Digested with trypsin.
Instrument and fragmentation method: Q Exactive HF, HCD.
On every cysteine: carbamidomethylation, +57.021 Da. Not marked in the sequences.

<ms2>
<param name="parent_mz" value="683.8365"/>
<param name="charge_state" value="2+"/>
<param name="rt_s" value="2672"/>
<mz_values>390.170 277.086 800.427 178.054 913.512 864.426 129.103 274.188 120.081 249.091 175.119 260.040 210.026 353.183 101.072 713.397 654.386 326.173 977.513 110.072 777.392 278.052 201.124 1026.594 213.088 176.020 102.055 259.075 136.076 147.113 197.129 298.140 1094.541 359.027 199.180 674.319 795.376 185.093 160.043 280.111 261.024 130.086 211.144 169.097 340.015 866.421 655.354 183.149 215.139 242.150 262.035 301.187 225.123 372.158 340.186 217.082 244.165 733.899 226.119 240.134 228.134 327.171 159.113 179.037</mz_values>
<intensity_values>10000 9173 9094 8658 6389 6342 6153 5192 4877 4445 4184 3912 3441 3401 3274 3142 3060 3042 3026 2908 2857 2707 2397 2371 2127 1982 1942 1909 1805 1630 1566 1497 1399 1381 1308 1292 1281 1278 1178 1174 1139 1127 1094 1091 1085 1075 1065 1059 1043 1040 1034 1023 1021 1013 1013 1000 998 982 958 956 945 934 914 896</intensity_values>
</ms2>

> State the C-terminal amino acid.
R, arginine.

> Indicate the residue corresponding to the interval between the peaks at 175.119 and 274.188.
The observed gap, 99.069, agrees with the residue mass of valine (V), 99.068.

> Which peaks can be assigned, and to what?
175.119 y1; 274.188 y2; 777.392 y7; 864.426 y8; 977.513 y9; 277.086 b2; 390.170 b3; 713.397 y7-CH4SO; 800.427 y8-CH4SO; 913.512 y9-CH4SO; 1026.594 y10-CH4SO; 213.088 b2-CH4SO; 259.075 b2-H2O; 326.173 b3-CH4SO; 372.158 b3-H2O; 249.091 a2; 102.055 immonium E

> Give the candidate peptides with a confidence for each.
1) M(ox)ELLSGGEM(ox)LVR - high

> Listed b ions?
b2 and b3.

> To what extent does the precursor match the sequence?
Error in ppm: -3.5 (calculated m/z 683.8389).

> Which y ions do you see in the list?
y1, y2, y7, y8 and y9.